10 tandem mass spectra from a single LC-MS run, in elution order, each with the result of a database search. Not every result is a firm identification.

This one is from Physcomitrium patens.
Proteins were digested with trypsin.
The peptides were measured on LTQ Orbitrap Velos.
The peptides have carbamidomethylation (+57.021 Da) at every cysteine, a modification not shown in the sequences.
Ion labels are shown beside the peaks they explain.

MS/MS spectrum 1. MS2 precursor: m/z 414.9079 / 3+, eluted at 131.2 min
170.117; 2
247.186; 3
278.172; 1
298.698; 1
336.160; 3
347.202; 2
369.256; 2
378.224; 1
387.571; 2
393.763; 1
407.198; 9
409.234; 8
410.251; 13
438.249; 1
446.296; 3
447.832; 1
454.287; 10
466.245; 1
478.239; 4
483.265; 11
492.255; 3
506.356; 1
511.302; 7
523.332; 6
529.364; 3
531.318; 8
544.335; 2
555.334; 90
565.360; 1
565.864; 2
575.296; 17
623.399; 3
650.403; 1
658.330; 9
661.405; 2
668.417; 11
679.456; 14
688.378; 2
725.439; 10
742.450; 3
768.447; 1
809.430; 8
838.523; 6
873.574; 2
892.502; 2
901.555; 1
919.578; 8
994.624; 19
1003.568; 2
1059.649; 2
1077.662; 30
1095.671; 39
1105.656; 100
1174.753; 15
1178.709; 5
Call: no confident match
Neutral mass: 1241.702 Da

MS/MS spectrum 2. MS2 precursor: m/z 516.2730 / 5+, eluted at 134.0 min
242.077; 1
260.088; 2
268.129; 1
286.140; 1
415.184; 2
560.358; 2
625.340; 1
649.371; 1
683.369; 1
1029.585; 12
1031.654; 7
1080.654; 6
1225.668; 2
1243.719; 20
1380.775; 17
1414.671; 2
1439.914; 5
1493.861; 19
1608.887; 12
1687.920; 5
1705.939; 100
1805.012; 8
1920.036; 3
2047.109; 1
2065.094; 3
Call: none found
Neutral mass: 2576.329 Da

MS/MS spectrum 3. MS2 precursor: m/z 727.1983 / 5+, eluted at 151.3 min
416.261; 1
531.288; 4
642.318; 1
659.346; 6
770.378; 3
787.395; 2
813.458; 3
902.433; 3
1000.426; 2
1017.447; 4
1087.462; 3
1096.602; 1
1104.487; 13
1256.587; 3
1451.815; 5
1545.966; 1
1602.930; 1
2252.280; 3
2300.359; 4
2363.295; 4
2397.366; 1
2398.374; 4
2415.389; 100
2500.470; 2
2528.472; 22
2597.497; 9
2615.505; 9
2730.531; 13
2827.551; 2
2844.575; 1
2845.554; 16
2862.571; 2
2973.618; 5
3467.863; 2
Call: unassigned
Neutral mass: 3630.955 Da

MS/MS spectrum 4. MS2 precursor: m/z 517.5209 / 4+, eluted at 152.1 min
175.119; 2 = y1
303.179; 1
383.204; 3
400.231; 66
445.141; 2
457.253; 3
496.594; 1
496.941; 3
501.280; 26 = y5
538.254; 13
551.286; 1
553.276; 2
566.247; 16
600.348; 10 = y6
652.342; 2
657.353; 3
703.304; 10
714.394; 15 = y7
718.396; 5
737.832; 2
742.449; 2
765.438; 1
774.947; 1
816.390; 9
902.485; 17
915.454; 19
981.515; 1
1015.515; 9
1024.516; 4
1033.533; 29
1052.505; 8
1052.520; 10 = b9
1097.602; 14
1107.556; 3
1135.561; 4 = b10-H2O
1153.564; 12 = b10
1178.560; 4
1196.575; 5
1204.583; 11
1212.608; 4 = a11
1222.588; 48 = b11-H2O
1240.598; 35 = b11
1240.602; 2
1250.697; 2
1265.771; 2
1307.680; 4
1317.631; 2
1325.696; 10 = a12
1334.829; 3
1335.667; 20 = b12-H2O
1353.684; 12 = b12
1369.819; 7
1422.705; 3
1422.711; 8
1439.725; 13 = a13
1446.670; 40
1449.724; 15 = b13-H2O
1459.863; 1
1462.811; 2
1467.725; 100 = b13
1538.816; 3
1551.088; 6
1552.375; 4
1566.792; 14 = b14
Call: LSDEWRPAPTSINVPGATR
Estimated confidence: 0.90
Modifications: none | Intensity explained: 50% | Bonds covered: 7 of 18 | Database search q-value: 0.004 | Neutral mass: 2066.054 Da

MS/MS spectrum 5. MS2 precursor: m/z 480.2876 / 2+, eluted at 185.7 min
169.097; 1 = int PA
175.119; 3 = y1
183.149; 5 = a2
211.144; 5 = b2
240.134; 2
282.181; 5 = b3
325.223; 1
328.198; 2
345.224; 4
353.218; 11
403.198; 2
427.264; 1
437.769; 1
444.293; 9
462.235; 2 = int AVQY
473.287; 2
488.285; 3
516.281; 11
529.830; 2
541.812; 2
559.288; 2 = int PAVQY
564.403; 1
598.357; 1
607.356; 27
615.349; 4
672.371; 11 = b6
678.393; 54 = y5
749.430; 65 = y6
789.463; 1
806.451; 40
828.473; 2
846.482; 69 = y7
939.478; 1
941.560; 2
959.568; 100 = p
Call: LPAVQYLR
Estimated confidence: 0.80
Also possible: something else, probability 0.20
Neutral mass: 958.561 Da

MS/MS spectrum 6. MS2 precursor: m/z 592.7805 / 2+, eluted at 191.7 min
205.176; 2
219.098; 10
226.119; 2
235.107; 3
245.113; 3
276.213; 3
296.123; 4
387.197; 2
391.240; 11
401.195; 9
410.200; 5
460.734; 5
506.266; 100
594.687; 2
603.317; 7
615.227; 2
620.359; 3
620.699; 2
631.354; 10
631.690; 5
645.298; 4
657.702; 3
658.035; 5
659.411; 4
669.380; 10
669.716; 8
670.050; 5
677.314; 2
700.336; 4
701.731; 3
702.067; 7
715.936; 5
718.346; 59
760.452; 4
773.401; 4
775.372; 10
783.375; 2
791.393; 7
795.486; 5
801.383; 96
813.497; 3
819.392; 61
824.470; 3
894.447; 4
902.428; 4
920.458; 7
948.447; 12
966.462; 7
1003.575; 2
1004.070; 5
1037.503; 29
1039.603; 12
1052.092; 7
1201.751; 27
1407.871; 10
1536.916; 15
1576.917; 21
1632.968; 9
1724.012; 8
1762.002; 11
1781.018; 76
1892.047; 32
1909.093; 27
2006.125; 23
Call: unknown
Neutral mass: 1183.546 Da

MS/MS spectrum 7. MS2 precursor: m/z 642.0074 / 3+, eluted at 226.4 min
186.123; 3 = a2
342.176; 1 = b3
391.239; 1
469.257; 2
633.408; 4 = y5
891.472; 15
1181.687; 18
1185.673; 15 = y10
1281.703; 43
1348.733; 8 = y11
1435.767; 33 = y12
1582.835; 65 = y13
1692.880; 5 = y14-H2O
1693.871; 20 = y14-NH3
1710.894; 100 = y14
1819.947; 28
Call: NVQFSYPSRPDVVIFR
Estimated confidence: 0.90
Modifications: none | Intensity explained: 71% | Bonds covered: 6 of 15 | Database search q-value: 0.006 | Neutral mass: 1923.000 Da

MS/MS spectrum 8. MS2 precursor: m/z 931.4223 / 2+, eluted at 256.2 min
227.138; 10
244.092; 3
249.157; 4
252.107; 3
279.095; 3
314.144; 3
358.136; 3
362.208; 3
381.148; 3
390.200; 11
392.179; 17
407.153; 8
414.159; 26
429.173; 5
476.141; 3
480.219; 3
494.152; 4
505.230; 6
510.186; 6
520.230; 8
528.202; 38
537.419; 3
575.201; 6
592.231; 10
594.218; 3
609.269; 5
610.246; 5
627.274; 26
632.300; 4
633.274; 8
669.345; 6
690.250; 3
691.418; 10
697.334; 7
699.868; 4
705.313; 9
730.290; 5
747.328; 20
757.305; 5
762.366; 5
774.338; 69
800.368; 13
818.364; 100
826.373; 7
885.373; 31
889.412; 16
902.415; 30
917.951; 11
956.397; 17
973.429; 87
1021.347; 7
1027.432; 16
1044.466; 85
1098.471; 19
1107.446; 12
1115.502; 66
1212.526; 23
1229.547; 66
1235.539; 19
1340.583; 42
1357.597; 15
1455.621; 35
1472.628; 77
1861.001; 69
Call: unidentified
Neutral mass: 1860.830 Da

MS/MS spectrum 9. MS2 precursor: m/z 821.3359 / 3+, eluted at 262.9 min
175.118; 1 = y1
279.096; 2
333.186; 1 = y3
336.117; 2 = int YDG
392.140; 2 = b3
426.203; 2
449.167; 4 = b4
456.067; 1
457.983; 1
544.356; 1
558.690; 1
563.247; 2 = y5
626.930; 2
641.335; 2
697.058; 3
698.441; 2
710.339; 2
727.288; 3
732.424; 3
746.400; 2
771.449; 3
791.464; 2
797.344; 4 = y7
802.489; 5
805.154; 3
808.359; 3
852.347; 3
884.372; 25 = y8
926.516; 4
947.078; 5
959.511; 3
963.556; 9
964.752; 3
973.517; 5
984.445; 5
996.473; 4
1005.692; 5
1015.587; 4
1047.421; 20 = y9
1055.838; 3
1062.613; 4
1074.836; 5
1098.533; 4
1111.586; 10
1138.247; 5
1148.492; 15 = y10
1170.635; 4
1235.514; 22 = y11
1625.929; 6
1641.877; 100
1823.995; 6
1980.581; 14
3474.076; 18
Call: [Acetyl]-AYDGYSGGADDLSTYSSFDDSAR
Estimated confidence: 0.90
Modifications: acetylation on the N-terminus | Intensity explained: 26% | Bonds covered: 10 of 22 | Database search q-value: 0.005 | Neutral mass: 2460.986 Da

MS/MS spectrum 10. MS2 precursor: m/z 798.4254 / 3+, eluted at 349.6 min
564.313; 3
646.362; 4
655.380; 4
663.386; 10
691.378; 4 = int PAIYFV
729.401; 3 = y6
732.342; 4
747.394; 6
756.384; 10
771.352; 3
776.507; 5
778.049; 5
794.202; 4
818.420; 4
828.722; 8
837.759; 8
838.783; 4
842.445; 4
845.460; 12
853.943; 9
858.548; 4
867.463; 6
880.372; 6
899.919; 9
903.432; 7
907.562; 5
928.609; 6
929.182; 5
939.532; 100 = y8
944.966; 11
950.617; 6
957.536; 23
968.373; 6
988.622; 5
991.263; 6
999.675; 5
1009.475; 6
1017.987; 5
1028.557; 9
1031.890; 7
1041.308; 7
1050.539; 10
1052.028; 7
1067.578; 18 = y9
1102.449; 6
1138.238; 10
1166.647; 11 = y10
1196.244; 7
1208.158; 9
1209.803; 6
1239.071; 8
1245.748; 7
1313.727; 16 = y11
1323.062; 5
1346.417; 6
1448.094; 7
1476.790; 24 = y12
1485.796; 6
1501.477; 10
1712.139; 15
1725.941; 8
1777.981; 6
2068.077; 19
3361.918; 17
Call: [Gln->pyro-Glu]-QNVPDVPAIYFVQPLQANIQR
Estimated confidence: 0.85
Also possible: something else, probability 0.15
Modifications: cyclisation to pyroglutamate on the N-terminus | Intensity explained: 30% | Bonds covered: 6 of 20 | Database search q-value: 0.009 | Neutral mass: 2392.254 Da